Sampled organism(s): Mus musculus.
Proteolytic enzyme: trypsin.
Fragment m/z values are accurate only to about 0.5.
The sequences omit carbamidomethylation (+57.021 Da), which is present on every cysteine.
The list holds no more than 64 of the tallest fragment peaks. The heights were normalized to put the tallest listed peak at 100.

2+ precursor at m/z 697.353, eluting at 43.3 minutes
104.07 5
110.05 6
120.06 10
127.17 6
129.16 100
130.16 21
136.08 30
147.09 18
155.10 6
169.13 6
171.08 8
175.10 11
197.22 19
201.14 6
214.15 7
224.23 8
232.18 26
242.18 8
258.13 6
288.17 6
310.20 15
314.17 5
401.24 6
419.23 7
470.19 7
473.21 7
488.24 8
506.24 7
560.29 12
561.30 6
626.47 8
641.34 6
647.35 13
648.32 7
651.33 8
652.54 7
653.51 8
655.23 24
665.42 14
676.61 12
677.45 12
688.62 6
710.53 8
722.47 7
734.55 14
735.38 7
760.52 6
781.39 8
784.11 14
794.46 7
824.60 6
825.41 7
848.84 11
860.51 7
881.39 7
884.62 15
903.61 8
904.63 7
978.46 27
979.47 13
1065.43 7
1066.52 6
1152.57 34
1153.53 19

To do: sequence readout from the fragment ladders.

From precursor m/z 697.353 and charge 2+, the neutral mass comes to 1392.691 Da.

The y series is read from the C-terminus and starts from water plus a proton (19.018):
y1 147.09: +128.07 = K/Q
y2 310.20: +163.11 = Y
y3 473.21: +163.01 = Y
y4 560.29: +87.08 = S
y5 647.35: +87.06 = S
y6 794.46: +147.11 = F
y7 881.39: +86.93 = S
y8 978.46: +97.07 = P
y9 1065.43: +86.97 = S
y10 1152.57: +87.14 = S
Whole peptide (MH+) minus the last y ion: 241.13 = possibly K/Q + L/I

Result: [gap 241.13]SSPSFSSYY(K/Q), incomplete where a mass is shown.

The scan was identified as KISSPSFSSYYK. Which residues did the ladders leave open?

Gap 241.13 -> KI (241.179)
Its calculated mass is 1392.693 Da, and the precursor gives 1392.691.

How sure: 99%
Peak labels: {"y1": 147.09, "y2": 310.20, "y3": 473.21, "y4": 560.29, "y5": 647.35, "y6": 794.46, "y7": 881.39, "y8": 978.46, "y9": 1065.43, "y10": 1152.57, "b2": 242.18, "y1-H2O": 129.16, "b2-H2O": 224.23, "b9-H2O": 903.61, "a2": 214.15, "Imm-F": 120.06, "Imm-Y": 136.08, "y4 13C": 561.30, "y5 13C": 648.32, "y8 13C": 979.47, "y10 13C": 1153.53}